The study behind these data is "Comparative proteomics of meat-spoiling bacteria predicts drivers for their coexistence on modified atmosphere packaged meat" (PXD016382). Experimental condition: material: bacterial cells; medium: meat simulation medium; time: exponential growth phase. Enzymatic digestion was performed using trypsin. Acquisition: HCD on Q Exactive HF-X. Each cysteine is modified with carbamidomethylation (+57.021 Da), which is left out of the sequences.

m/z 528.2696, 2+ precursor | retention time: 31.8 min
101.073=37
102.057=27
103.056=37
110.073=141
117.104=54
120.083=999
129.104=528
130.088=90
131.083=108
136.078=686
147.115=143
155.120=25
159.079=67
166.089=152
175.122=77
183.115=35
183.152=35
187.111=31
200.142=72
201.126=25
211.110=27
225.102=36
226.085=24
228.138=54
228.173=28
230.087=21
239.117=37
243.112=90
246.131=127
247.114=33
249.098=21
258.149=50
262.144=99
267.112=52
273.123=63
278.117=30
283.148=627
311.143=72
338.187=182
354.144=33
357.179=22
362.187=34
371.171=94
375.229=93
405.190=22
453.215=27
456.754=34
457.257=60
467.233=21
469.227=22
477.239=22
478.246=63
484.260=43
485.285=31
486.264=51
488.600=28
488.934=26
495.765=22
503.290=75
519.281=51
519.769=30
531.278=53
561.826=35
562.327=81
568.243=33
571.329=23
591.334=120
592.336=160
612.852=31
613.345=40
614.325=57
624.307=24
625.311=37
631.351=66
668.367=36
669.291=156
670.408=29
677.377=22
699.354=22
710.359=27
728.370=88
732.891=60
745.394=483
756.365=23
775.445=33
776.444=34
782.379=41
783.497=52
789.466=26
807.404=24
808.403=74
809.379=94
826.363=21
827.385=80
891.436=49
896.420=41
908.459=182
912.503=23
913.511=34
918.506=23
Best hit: FYNQQLDK
Confidence: 99%
Elemental formula: C48H70N12O15
Calculated monoisotopic mass: 1054.5084 Da
Mass error: +15.4 ppm
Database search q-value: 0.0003
Protein's organism: Brochothrix thermosphacta
Labelled peaks: 120.08 = F immonium; 136.08 = Y immonium; 283.15 = a2+; 129.10 = y1-H2O+; 745.39 = y6+; 908.46 = y7+; 147.12 = y1+; 262.14 = y2+; 371.17 = internal-NQQ; 375.23 = y3+; 130.09 = y1-NH3+; 243.11 = internal-NQ; 728.37 = y6-NH3+; 503.29 = y4+; 311.14 = b2+; 631.35 = y5+; 614.33 = y5-NH3+; 486.26 = y4-NH3+; 891.44 = y7-NH3+; 484.26 = internal-NQQL; 613.35 = y5-H2O+; 101.07 = Q immonium; 278.12 = internal-YN